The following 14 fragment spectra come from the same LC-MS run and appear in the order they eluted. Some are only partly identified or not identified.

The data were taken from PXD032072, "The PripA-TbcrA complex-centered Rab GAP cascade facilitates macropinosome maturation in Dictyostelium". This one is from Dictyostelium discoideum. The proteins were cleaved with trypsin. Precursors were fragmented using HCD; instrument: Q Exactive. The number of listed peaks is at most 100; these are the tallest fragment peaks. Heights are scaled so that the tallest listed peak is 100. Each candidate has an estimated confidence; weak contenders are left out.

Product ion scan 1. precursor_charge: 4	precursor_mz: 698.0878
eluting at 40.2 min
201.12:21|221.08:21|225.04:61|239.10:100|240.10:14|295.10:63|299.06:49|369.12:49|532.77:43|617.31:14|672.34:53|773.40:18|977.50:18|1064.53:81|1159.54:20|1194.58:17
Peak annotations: 672.34 y6, 773.40 y7, 1064.53 y10, 532.77 y10 2+, 617.31 y18 3+
Candidate sequences:
1) HNNWSLSTDGGSNLLEPGHTPSQNAR [0.60]
2) something unlisted [0.40]

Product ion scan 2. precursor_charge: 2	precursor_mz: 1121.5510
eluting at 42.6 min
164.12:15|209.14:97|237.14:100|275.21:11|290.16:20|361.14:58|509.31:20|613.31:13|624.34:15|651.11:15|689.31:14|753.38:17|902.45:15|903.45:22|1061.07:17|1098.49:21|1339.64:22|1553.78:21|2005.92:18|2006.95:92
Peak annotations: 275.21 y2, 509.31 y4, 624.34 y5, 753.38 y6, 1098.49 y9, 1339.64 y11, 1553.78 y13, 2005.92 y17, 237.14 b2, 689.31 b6, 903.45 b8, 290.16 b3-H2O, 209.14 a2
Candidate sequences:
1) HVASYMTLLQTEDEDAYKK [0.90]
Modified residues: none; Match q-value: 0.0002

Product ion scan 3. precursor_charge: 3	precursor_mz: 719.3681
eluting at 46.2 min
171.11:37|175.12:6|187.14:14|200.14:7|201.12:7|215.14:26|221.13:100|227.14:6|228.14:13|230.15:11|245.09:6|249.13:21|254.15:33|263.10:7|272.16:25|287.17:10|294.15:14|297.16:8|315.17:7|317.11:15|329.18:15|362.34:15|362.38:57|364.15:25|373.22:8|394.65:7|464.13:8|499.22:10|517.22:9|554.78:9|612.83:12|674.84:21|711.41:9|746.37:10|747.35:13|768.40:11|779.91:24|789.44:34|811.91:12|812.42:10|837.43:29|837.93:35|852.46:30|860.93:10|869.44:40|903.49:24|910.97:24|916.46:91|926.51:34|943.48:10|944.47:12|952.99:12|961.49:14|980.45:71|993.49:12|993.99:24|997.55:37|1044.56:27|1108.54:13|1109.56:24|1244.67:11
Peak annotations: 294.15 y2, 980.45 y9, 1108.54 y10, 554.78 y10 2+, 768.40 y15 2+, 811.91 y16 2+, 869.44 y17 2+, 993.49 y19 2+, 171.11 b2, 272.16 b3, 230.15 y2-CH4SO, 916.46 y9-CH4SO, 1044.56 y10-CH4SO, 1244.67 y12-CH4SO, 779.91 y16-CH4SO 2+, 837.43 y17-CH4SO 2+, 961.49 y19-CH4SO 2+, 254.15 b3-H2O, 228.14 int. GGI, 315.17 int. SGGI, 317.11 int. DSGG, 364.15 int. TFD, 837.93 y17-CH4SO 2+ isotope, 993.99 y19 2+ isotope
Candidate sequences:
1) GITFDSGGISIKPSANM[Oxidation]GLM[Oxidation]K [0.90]
Modified residues: oxidation on M17 and oxidation on M20; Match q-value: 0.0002

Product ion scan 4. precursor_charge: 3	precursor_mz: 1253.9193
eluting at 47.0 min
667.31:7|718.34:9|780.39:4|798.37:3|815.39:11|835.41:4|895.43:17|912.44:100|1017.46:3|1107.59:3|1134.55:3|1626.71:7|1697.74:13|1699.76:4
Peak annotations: no ion series assigned
Candidate sequences: no confident match

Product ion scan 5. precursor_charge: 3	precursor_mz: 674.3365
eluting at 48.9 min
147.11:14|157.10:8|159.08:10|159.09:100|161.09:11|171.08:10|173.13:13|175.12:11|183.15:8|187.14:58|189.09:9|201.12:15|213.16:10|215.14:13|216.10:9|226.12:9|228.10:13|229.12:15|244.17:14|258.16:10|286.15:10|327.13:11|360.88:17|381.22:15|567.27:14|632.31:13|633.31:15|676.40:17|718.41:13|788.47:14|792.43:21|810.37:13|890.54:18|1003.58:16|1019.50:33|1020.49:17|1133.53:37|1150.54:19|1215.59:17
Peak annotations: 147.11 y1, 244.17 y2, 381.22 y3, 718.41 y6, 1019.50 y9, 1150.54 y10, 632.31 y11 2+, 189.09 b2, 171.08 b2-H2O, 228.10 b3-H2O, 161.09 a2, 159.09 imm(W)
Candidate sequences:
1) STGNWVILMDADLSHHPK [0.90]
Modified residues: none; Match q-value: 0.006

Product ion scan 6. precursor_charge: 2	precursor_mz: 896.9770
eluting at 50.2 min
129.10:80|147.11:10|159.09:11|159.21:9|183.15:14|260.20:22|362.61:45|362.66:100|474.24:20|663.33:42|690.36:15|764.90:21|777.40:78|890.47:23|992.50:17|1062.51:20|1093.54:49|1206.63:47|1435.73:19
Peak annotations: 147.11 y1, 260.20 y2, 663.33 y6, 992.50 y9, 1093.54 y10, 1206.63 y11, 474.24 b4, 129.10 y1-H2O
Candidate sequences:
1) KMVDILTETVSSNDLK [0.90]
Modified residues: none; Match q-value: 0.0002

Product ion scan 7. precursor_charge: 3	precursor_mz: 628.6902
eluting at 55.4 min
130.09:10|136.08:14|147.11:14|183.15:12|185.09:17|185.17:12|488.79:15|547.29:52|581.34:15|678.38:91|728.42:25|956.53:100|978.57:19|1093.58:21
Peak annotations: 147.11 y1, 581.34 y5, 678.38 y6, 728.42 b6, 956.53 b8, 1093.58 b9, 547.29 b9 2+, 130.09 y1-NH3, 185.17 a2, 185.09 int. PS
Candidate sequences:
1) VLFRPDVEHLPSIFSK [0.90]
Modified residues: none; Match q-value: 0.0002

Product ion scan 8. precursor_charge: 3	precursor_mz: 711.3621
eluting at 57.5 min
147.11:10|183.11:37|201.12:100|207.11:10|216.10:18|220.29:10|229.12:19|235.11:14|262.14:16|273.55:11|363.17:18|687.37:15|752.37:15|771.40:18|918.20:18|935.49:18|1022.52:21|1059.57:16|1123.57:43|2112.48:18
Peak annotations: 147.11 y1, 262.14 y2, 935.49 y8, 1022.52 y9, 1123.57 y10, 771.40 y14 2+, 229.12 b2, 687.37 y6-CH4SO, 1059.57 y10-CH4SO, 201.12 a2, 207.11 int. FS-CO, 216.10 int. SQ, 235.11 int. FS, 363.17 int. FSQ
Candidate sequences:
1) EVFSQFGTITSAIVM[Oxidation]KDDK [0.90]
Modified residues: oxidation on M15; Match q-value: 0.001

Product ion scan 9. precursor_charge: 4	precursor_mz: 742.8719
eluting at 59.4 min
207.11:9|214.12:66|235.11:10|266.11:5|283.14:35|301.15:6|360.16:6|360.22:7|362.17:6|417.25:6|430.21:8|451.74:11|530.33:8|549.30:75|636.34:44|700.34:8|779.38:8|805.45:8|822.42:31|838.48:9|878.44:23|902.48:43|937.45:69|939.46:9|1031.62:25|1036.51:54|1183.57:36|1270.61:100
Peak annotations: no ion series assigned
Candidate sequences: none found
Part of the spectrum fits: NVSFVDWSPTGFK, 2+, precursor 742.37. Ions: 214.12 b2, 301.15 b3, 549.30 y5, 636.34 y6, 822.42 y7, 937.45 y8, 1036.51 y9, 1183.57 y10, 1270.61 y11

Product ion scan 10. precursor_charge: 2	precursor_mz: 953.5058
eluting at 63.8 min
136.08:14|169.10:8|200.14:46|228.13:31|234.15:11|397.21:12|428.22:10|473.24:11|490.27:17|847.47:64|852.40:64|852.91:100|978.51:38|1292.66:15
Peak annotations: 490.27 y4, 847.47 y7, 978.51 y8, 1292.66 y11, 228.13 b2, 428.22 b4, 473.24 y4-NH3, 200.14 a2
Candidate sequences:
1) NIAESVNSIMPFIQSQK [0.90]
Modified residues: none; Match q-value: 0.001

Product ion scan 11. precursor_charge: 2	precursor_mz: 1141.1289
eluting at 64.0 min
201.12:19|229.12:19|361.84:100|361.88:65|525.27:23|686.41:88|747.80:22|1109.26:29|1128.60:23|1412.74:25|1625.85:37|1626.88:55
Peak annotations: 686.41 y6, 1128.60 y10, 1412.74 y13, 1625.85 y16, 229.12 b2, 525.27 b6-H2O, 201.12 a2
Candidate sequences:
1) DIVAGSIGGVGQVFTGHPLDTIK [0.60]
2) something unlisted [0.40]

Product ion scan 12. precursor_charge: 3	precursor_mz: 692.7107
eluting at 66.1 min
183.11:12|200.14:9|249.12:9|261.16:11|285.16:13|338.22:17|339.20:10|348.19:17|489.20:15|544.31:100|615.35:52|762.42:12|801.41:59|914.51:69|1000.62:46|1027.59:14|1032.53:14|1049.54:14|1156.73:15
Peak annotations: 261.16 y2, 348.19 y3, 544.31 y5, 615.35 y6, 762.42 y7, 1049.54 y10, 801.41 b7, 914.51 b8, 1027.59 b9, 249.12 int. TF, 489.20 int. PDFE
Candidate sequences:
1) KLAPDFEILADTFAPVSNK [0.90]
Modified residues: none; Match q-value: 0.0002

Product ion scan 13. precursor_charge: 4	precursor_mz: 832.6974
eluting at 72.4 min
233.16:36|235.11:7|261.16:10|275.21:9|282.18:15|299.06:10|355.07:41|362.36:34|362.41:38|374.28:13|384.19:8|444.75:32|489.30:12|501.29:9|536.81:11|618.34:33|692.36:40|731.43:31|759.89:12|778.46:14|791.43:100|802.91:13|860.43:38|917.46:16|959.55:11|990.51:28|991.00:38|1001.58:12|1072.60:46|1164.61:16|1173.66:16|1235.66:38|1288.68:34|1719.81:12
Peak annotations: 275.21 y2, 374.28 y3, 489.30 y4, 618.34 y5, 731.43 y6, 1173.66 y10, 1288.68 y11, 802.91 y14 2+, 1719.81 y15, 860.43 y15 2+, 990.51 y17 2+, 692.36 b6, 791.43 b7, 444.75 b8 2+, 1001.58 b9, 501.29 b9 2+, 1072.60 b10, 536.81 b10 2+, 1235.66 b11, 233.16 int. LF-CO, 235.11 int. AY, 261.16 int. LF, 282.18 int. PLA
Candidate sequences:
1) KYESIAVPLAYLFIDSTQDNTQVLEDVKK [0.99]
Modified residues: none; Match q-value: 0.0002

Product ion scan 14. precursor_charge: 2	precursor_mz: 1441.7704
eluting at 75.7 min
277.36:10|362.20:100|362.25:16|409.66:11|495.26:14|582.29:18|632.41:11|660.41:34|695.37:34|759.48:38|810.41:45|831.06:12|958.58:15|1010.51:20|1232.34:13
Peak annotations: 495.26 y4, 582.29 y5, 695.37 y6, 810.41 y7, 1010.51 y9, 660.41 b6, 759.48 b7, 958.58 b9
Candidate sequences:
1) KGITFIVQALEENSTLQSIDLSSNFK [0.90]
Modified residues: none; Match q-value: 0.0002